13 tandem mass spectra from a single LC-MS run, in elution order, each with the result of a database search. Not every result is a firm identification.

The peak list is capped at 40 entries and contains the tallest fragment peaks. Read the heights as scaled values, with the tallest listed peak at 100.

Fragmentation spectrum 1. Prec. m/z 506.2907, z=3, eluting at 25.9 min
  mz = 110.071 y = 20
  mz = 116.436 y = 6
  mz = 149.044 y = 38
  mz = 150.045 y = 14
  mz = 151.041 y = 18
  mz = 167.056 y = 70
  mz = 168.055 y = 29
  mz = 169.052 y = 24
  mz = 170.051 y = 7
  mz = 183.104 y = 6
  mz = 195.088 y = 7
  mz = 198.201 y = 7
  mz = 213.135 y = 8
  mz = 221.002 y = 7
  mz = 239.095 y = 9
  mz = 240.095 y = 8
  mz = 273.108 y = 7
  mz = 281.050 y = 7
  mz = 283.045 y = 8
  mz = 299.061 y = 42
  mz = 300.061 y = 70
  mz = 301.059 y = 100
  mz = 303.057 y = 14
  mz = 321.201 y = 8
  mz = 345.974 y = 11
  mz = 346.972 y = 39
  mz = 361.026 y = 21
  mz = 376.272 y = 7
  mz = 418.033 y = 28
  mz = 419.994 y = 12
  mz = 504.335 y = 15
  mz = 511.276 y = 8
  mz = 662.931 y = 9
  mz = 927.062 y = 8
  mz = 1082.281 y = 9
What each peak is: 376.272 = y1 | 504.335 = y2 | 321.201 = y3²⁺ | 511.276 = b3 | 110.071 = immonium H
Sequence: [TMT6plex]-SHGLGHGHQK[TMT6plex] via the M+1 peak
Confidence: tentative, 50%
Could also be: n/a

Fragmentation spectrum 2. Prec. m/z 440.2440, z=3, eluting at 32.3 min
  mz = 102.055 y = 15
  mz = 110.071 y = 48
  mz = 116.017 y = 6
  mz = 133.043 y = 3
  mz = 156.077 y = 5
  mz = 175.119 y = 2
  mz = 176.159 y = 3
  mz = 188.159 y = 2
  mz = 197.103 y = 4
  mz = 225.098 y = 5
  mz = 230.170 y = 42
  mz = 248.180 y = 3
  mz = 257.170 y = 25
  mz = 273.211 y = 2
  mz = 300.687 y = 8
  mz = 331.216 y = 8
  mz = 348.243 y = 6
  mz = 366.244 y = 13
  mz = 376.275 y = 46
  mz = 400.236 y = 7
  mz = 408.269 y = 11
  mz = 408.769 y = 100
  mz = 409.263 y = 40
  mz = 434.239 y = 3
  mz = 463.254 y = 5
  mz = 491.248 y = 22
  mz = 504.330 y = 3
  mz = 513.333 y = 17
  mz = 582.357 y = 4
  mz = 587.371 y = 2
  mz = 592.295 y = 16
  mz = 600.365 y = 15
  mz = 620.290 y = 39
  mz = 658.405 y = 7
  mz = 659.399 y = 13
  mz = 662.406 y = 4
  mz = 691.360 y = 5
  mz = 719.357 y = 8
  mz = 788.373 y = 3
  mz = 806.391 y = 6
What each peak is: 376.275 = y1 | 513.333 = y2 | 257.170 = y2²⁺ | 600.365 = y3 | 300.687 = y3²⁺ | 331.216 = b1 | 491.248 = b2 | 620.290 = b3 | 719.357 = b4 | 806.391 = b5 | 582.357 = y3-H2O | 788.373 = b5-H2O | 463.254 = a2 | 592.295 = a3 | 691.360 = a4 | 434.239 = p-H2O³⁺ | 197.103 = internal SH-CO | 225.098 = internal SH | 102.055 = immonium E | 110.071 = immonium H | 133.043 = immonium C(cam) | 230.170 = cleaved tag
Sequence: [TMT6plex]-TC[Carbamidomethyl]EVSHK[TMT6plex]
Confidence: firm, 99%
Could also be: n/a
Explained intensity: 60% | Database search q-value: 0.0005 | Termini: one end was not made by the enzyme

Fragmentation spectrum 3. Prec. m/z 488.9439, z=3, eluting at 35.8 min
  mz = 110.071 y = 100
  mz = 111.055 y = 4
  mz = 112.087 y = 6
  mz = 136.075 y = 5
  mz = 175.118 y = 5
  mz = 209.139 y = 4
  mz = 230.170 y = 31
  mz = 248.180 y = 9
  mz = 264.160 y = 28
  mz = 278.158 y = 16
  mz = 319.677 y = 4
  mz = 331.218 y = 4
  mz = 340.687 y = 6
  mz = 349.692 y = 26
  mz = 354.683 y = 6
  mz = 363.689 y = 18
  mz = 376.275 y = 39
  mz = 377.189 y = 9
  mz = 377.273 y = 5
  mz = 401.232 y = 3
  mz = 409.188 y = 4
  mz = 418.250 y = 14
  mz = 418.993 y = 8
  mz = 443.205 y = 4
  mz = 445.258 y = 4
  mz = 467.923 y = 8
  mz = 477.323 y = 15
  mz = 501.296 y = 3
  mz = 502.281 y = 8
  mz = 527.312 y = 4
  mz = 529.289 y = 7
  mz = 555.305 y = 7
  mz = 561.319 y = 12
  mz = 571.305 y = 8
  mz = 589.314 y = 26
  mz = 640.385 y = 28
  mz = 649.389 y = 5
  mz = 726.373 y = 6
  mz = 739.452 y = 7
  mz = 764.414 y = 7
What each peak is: 376.275 = y1 | 477.323 = y2 | 640.385 = y3 | 739.452 = y4 | 445.258 = b2 | 502.281 = b3 | 589.314 = b4 | 726.373 = b5 | 363.689 = b5²⁺ | 571.305 = b4-H2O | 354.683 = b5-H2O²⁺ | 561.319 = a4 | 110.071 = immonium H | 136.075 = immonium Y | 230.170 = cleaved tag
Sequence: [TMT6plex]-SQGSHVYTK[TMT6plex]
Confidence: firm, 99%
Could also be: n/a
Explained intensity: 61% | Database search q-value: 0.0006 | Species: Bos taurus | Termini: one end was not made by the enzyme

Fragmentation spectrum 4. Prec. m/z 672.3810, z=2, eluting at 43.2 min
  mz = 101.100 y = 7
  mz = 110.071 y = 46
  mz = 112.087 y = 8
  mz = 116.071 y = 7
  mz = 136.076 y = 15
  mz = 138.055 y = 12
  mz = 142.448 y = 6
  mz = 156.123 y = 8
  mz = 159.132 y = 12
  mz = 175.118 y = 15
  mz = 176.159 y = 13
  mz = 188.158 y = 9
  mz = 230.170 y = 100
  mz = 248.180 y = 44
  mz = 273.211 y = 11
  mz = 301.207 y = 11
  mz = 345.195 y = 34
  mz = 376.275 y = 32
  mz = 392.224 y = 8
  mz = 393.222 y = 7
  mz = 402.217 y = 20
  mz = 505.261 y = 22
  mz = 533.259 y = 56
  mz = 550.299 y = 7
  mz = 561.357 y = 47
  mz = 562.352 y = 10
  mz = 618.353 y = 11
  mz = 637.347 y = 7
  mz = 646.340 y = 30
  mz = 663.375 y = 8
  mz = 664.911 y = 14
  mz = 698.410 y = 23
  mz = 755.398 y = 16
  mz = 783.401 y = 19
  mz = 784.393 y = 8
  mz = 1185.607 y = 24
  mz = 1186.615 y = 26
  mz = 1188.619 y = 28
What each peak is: 376.275 = y1 | 561.357 = y3 | 698.410 = y4 | 345.195 = b1 | 402.217 = b2 | 533.259 = b3 | 646.340 = b4 | 783.401 = b5 | 505.261 = a3 | 663.375 = p-H2O²⁺ | 110.071 = immonium H | 230.170 = cleaved tag
Sequence: [TMT6plex]-N[Deamidated]GMLHGQK[TMT6plex]
Confidence: firm, 99%
Could also be: n/a
Explained intensity: 56% | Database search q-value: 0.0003 | Species: Bos taurus

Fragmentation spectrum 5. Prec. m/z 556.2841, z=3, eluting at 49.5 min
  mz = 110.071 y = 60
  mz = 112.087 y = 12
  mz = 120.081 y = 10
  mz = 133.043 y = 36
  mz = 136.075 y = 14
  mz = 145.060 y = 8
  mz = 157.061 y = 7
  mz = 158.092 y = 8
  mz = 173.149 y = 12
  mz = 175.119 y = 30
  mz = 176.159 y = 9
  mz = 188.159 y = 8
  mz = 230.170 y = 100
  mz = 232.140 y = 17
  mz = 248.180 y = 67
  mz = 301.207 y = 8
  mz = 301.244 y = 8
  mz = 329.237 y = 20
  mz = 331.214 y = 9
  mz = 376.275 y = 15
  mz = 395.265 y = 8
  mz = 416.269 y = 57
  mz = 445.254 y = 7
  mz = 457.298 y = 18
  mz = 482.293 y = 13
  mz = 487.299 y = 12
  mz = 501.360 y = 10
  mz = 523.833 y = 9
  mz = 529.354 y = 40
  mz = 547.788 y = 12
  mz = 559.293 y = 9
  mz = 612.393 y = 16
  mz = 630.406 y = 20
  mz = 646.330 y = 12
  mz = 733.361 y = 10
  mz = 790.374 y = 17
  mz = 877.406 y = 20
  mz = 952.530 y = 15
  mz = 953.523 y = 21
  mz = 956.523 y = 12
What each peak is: 175.119 = y1 | 232.140 = y2 | 331.214 = y3 | 445.254 = y4 | 559.293 = y5 | 646.330 = y6 | 733.361 = y7 | 790.374 = y8 | 877.406 = y9 | 329.237 = b1 | 416.269 = b2 | 529.354 = b3 | 630.406 = b4 | 158.092 = y1-NH3 | 612.393 = b4-H2O | 301.244 = a1 | 501.360 = a3 | 112.087 = immonium R-NH3 | 133.043 = immonium C(cam) | 230.170 = cleaved tag
Sequence: [TMT6plex]-VSITC[Carbamidomethyl]SGSSNNVGR
Confidence: fair, 75%
Could also be: n/a

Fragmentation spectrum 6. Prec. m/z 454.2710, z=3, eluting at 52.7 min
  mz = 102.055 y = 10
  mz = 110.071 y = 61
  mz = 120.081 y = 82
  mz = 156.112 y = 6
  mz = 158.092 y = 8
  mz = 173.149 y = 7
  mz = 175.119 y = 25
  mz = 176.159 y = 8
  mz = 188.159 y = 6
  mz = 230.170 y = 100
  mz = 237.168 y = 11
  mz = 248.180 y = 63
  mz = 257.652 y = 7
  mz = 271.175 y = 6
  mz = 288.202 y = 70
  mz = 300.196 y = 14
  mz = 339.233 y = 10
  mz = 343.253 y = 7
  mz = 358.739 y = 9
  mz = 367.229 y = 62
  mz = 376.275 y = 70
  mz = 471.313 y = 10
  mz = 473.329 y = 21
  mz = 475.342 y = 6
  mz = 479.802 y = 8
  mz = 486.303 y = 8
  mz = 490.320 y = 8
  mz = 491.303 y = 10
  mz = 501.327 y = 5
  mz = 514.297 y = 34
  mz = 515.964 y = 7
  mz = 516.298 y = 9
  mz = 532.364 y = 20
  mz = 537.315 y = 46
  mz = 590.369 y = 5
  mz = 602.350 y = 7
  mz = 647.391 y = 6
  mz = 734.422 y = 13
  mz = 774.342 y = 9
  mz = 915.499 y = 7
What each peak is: 376.275 = y1 | 475.342 = y2 | 532.364 = y3 | 647.391 = y4 | 734.422 = y5 | 367.229 = b1 | 514.297 = b2 | 257.652 = b2²⁺ | 339.233 = a1 | 486.303 = a2 | 110.071 = immonium H | 120.081 = immonium F | 230.170 = cleaved tag
Sequence: [TMT6plex]-HFISDGVK[TMT6plex]
Confidence: firm, 99%
Could also be: n/a
Explained intensity: 54% | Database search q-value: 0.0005 | Species: Bos taurus | Termini: one end was not made by the enzyme

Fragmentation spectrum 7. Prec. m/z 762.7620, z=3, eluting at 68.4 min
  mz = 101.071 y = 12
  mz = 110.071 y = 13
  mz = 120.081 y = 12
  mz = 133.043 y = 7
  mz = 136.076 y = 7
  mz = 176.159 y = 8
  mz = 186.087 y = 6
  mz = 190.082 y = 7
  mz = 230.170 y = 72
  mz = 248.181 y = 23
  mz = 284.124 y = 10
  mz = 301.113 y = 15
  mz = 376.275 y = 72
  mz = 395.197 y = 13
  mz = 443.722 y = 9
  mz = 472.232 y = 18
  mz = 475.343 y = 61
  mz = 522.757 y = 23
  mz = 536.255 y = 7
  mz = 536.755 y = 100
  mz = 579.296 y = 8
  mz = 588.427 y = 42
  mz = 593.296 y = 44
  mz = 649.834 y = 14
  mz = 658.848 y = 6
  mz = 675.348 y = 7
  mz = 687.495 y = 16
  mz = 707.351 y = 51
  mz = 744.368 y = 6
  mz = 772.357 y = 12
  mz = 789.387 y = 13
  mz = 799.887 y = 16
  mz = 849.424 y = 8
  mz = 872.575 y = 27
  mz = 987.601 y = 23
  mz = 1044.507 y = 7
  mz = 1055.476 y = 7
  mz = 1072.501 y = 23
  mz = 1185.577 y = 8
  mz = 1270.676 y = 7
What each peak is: 376.275 = y1 | 475.343 = y2 | 588.427 = y3 | 687.495 = y4 | 872.575 = y6 | 987.601 = y7 | 675.348 = b3 | 789.387 = b4 | 395.197 = b4²⁺ | 443.722 = b5²⁺ | 472.232 = b6²⁺ | 1072.501 = b7 | 536.755 = b7²⁺ | 1185.577 = b8 | 593.296 = b8²⁺ | 649.834 = b9²⁺ | 707.351 = b10²⁺ | 799.887 = b12²⁺ | 849.424 = b13²⁺ | 772.357 = b4-NH3 | 1055.476 = b7-NH3 | 1044.507 = a7 | 186.087 = internal GQ | 284.124 = internal PGE | 301.113 = internal N[Deamidated]GQ | 101.071 = immonium Q | 133.043 = immonium C(cam) | 230.170 = cleaved tag
Sequence: [TMT6plex]-RC[Carbamidomethyl]ENPGELLN[Deamidated]GQVIVK[TMT6plex] via the M+1 peak
Confidence: good, 90%
Could also be: n/a
Explained intensity: 85% | Species: Bos taurus

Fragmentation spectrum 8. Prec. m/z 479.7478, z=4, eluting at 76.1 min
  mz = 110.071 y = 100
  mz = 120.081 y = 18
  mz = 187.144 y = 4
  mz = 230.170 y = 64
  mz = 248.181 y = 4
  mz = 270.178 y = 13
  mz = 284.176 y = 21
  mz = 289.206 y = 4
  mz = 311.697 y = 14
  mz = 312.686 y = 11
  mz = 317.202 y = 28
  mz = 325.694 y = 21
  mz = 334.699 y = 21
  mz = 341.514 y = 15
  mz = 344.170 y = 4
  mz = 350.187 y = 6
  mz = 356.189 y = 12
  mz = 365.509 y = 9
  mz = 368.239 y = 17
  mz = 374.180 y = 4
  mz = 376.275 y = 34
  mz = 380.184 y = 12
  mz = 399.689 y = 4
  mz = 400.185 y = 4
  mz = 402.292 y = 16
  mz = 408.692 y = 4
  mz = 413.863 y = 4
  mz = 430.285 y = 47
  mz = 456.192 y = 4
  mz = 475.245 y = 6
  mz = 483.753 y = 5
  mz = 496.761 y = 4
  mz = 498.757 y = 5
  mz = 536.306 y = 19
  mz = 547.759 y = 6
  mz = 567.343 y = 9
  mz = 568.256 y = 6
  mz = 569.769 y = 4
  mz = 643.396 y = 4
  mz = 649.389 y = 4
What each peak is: 376.275 = y1 | 536.306 = y2 | 649.389 = y3 | 568.256 = y7²⁺ | 317.202 = b1 | 430.285 = b2 | 567.343 = b3 | 284.176 = b3²⁺ | 334.699 = b4²⁺ | 569.769 = b8²⁺ | 325.694 = b4-H2O²⁺ | 289.206 = a1 | 402.292 = a2 | 475.245 = p-H2O⁴⁺ | 110.071 = immonium H | 120.081 = immonium F | 230.170 = cleaved tag
Sequence: [TMT6plex]-SLHTLFGDELC[Carbamidomethyl]K[TMT6plex] with a calcium ion in place of two protons (+37.947 Da); the site is not settled
Confidence: good, 90%
Could also be: n/a
Species: Bos taurus

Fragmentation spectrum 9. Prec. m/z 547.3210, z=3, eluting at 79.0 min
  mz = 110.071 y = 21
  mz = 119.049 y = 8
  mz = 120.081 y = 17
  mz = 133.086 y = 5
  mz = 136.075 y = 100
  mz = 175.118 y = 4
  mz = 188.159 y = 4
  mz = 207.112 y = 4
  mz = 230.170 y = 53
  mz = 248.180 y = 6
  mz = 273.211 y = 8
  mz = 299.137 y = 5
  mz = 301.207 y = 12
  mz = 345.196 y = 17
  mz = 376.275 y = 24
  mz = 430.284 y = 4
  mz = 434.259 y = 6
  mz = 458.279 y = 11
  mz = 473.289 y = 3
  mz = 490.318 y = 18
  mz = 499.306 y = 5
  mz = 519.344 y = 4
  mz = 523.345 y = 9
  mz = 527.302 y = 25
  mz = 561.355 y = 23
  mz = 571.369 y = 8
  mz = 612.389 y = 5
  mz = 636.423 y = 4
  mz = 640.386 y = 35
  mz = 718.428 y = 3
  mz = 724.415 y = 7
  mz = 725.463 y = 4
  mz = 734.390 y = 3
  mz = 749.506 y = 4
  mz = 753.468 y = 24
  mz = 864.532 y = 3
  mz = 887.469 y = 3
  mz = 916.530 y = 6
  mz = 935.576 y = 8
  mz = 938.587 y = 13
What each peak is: 376.275 = y1 | 490.318 = y2 | 561.355 = y3 | 724.415 = y4 | 301.207 = b1 | 527.302 = b3 | 640.386 = b4 | 753.468 = b5 | 916.530 = b6 | 473.289 = y2-NH3 | 273.211 = a1 | 499.306 = a3 | 612.389 = a4 | 136.075 = immonium Y | 230.170 = cleaved tag
Sequence: [TMT6plex]-APELLYYANK[TMT6plex]
Confidence: firm, 99%
Could also be: n/a
Explained intensity: 66% | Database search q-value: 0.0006 | Species: Bos taurus | Termini: one end was not made by the enzyme

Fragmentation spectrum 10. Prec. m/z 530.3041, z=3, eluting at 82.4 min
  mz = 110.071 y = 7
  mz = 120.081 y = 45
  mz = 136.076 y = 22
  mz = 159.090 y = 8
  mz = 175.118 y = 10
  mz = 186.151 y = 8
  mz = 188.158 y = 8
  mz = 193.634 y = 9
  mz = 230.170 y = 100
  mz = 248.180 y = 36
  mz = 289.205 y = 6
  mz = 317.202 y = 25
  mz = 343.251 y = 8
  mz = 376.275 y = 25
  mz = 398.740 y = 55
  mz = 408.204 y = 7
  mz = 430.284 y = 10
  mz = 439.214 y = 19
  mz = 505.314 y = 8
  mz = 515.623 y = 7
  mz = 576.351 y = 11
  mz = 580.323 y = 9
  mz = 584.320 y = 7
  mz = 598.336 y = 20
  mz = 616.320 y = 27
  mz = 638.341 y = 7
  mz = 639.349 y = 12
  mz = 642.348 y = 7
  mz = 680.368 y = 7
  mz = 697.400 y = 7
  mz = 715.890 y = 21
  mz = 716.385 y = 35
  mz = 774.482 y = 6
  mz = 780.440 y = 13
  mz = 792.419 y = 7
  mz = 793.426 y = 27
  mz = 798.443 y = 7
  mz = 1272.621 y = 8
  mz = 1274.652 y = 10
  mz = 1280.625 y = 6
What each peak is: no assignments
Sequence: no peptide assigned

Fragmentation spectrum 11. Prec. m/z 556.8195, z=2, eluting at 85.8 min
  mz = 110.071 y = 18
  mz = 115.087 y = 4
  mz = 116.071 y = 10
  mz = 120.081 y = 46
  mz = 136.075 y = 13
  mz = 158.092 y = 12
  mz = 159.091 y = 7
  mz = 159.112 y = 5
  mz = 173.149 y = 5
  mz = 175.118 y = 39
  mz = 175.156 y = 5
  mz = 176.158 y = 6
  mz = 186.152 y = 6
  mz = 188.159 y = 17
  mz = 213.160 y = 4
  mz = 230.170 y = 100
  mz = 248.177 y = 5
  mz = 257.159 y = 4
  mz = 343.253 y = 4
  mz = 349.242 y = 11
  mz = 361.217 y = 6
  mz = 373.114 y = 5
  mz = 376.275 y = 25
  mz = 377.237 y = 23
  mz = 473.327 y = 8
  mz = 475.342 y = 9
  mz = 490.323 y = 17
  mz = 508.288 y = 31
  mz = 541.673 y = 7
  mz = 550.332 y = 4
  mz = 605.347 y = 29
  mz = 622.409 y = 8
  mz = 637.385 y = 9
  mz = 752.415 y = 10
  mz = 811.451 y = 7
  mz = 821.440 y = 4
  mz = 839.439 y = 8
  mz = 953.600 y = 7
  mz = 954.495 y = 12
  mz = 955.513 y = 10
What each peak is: 175.118 = y1 | 361.217 = y3 | 508.288 = y4 | 377.237 = b1 | 490.323 = b2 | 605.347 = b3 | 752.415 = b4 | 839.439 = b5 | 158.092 = y1-NH3 | 257.159 = y2-NH3 | 821.440 = b5-H2O | 349.242 = a1 | 811.451 = a5 | 120.081 = immonium F | 230.170 = cleaved tag
Sequence: [TMT6plex]-FLDFSVR
Confidence: firm, 99%
Could also be: n/a
Explained intensity: 62% | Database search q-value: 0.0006 | Termini: one end was not made by the enzyme

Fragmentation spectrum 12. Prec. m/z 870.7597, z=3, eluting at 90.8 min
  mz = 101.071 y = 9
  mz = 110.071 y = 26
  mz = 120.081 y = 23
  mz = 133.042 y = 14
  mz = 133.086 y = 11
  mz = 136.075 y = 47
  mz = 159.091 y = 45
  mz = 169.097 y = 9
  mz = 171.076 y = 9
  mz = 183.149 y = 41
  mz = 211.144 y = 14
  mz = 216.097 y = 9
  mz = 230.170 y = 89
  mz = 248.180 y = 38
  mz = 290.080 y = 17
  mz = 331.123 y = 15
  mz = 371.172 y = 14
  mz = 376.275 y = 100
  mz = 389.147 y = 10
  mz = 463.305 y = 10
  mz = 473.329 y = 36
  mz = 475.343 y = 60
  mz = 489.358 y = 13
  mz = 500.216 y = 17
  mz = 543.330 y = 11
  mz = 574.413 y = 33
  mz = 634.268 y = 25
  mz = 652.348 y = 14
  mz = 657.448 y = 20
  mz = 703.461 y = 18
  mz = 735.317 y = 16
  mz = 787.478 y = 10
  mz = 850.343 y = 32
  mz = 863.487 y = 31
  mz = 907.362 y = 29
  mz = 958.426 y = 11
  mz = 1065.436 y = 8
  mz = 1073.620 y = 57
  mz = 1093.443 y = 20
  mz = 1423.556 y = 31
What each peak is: 376.275 = y1 | 475.343 = y2 | 574.413 = y3 | 863.487 = y5 | 1073.620 = y7 | 634.268 = b3 | 735.317 = b4 | 850.343 = b5 | 907.362 = b6 | 1093.443 = b7 | 1423.556 = b10 | 183.149 = internal IP-CO | 211.144 = internal IP | 216.097 = internal TN | 290.080 = internal C[Carbamidomethyl]E | 331.123 = internal TND | 371.172 = internal PIC[Carbamidomethyl] | 389.147 = internal C[Carbamidomethyl]EV | 500.216 = internal PIC[Carbamidomethyl]E | 133.042 = immonium C(cam) | 159.091 = immonium W | 230.170 = cleaved tag
Sequence: [TMT6plex]-EC[Carbamidomethyl]DTN[Deamidated]GWTNDIPIC[Carbamidomethyl]EVVK[TMT6plex] via the M+1 peak
Confidence: good, 90%
Could also be: n/a
Explained intensity: 69% | Species: Bos taurus

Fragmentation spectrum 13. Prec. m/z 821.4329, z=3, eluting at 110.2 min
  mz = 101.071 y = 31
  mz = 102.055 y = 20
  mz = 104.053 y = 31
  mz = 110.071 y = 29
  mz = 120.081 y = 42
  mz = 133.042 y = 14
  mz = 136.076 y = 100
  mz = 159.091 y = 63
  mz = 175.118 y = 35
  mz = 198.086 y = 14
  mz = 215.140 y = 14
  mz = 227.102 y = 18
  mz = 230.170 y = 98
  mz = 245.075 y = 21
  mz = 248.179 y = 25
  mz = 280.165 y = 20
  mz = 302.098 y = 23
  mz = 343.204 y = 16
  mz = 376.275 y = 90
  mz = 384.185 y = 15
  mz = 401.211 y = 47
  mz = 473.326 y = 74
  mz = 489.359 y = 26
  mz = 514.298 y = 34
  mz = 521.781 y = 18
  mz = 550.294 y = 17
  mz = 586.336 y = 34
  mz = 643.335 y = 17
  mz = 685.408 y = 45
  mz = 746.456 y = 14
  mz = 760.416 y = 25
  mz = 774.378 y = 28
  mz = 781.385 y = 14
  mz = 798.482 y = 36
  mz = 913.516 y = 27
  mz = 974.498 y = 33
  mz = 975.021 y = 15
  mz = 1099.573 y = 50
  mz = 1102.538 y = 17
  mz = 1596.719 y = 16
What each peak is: 175.118 = y1 | 401.211 = y3 | 514.298 = y4 | 643.335 = y5 | 774.378 = y6 | 974.498 = y8 | 1102.538 = y9 | 586.336 = b3 | 685.408 = b4 | 798.482 = b5 | 913.516 = b6 | 1099.573 = b8 | 384.185 = y3-NH3 | 302.098 = internal DEG | 101.071 = immonium Q | 102.055 = immonium E | 104.053 = immonium M | 230.170 = cleaved tag
Sequence: [TMT6plex]-ENIVLDEGM[Oxidation]LQSLMELPER via the M+1 peak
Confidence: good, 90%
Could also be: n/a
Explained intensity: 48% | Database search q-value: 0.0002 | Species: Bos taurus

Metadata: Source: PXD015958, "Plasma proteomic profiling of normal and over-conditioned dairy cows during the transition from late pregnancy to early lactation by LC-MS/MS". Derived from Bos taurus. The digestion used trypsin. The mass spectrometer used for acquisition was Q Exactive Plus.